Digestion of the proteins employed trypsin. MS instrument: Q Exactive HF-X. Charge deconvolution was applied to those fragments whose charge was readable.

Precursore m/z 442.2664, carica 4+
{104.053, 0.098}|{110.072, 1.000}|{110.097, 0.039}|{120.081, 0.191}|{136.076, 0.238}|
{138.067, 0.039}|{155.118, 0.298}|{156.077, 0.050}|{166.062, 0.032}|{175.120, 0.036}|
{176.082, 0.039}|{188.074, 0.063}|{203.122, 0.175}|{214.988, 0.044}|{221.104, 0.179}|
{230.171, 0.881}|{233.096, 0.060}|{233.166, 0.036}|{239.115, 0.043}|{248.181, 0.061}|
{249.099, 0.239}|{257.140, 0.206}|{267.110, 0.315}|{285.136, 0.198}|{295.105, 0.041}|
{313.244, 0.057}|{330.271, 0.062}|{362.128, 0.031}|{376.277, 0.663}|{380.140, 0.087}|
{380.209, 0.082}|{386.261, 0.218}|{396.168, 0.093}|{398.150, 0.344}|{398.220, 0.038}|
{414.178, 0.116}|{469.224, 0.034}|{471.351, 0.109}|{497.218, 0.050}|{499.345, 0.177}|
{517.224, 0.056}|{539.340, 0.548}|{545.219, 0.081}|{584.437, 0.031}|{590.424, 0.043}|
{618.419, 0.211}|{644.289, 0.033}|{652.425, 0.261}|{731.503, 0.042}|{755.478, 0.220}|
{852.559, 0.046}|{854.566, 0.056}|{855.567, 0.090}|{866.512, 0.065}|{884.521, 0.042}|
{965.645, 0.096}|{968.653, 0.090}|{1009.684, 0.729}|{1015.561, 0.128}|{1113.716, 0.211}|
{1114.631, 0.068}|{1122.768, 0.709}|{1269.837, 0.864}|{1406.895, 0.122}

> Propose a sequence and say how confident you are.
VMEHFIK[TMT6plex]LYK[TMT6plex]
Assignment confidence: 0.99

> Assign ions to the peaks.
{"Imm-M": 104.053, "Imm-H": 110.072, "Imm-F": 120.081, "Imm-Y": 136.076, "a_2+": 203.122, "whole tag": 230.171, "internal-EH-CO": 239.115, "internal-EH-H2O": 249.099, "internal-HF-CO": 257.140, "internal-EH": 267.110, "internal-HF": 285.136, "y_1+": 376.277, "internal-MEH-H2O": 380.140, "internal-EHF-H2O": 396.168, "internal-MEH": 398.150, "internal-HFI": 398.220, "internal-EHF": 414.178, "a_4+": 469.224, "internal-IK[TMT6plex]": 471.351, "b_4+": 497.218, "y_2+": 539.340, "internal-MEHF": 545.219, "internal-IK[TMT6plex]L": 584.437, "internal-FIK[TMT6plex]": 618.419, "b_5+": 644.289, "y_3+": 652.425, "internal-FIK[TMT6plex]L": 731.503, "internal-HFIK[TMT6plex]": 755.478, "y_4+": 1009.684, "b_7+": 1114.631, "y_5+": 1122.768, "y_6+": 1269.837, "y_7+": 1406.895}

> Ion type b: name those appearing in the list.
b4, b5 and b7.

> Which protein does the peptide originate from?
Endoplasmic reticulum chaperone BiP (HSPA5, P11021), residues 262 to 271.

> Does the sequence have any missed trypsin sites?
Missed after K7; count 1.

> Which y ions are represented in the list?
y1, y2, y3, y4, y5, y6 and y7.